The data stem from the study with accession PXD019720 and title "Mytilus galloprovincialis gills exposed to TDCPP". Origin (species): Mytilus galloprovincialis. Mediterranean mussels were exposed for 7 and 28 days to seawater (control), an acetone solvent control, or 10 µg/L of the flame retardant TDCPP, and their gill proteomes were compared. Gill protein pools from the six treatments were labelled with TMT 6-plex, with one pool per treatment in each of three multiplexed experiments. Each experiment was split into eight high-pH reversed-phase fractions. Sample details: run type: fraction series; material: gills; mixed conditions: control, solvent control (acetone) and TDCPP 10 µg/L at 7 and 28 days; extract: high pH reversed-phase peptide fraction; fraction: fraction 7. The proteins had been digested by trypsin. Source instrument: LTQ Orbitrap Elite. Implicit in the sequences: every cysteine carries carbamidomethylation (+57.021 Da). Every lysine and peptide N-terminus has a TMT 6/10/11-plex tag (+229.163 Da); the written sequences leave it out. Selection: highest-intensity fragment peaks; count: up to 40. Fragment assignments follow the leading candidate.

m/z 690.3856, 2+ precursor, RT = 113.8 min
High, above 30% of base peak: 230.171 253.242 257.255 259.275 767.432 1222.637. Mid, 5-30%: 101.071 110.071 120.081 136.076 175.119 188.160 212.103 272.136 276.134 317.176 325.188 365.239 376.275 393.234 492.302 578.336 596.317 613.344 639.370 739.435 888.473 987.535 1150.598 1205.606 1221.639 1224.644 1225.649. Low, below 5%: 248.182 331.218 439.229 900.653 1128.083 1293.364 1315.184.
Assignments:
101.07: imm Q
120.08: imm F
136.08: imm Y
175.12: y1
230.17: cleaved tag
272.14: y2-17
325.19: internal-PNL
365.24: a1
393.23: b1
439.23: internal-PNLN
492.30: b2
596.32: y5-17
613.34: y5
639.37: b3
739.44: a4
767.43: b4
888.47: y7
987.54: y8
Sequence: YVFQPNLNR
Certainty: 99%
Modifications: only the fixed ones; Calculated mass: 1378.7560 Da; Error: +0.5 ppm; Share of listed intensity explained: 37%; Bond coverage: 5 of 8; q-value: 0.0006; Neutral mass: 1378.757 Da; Order taken from the database: P5-N8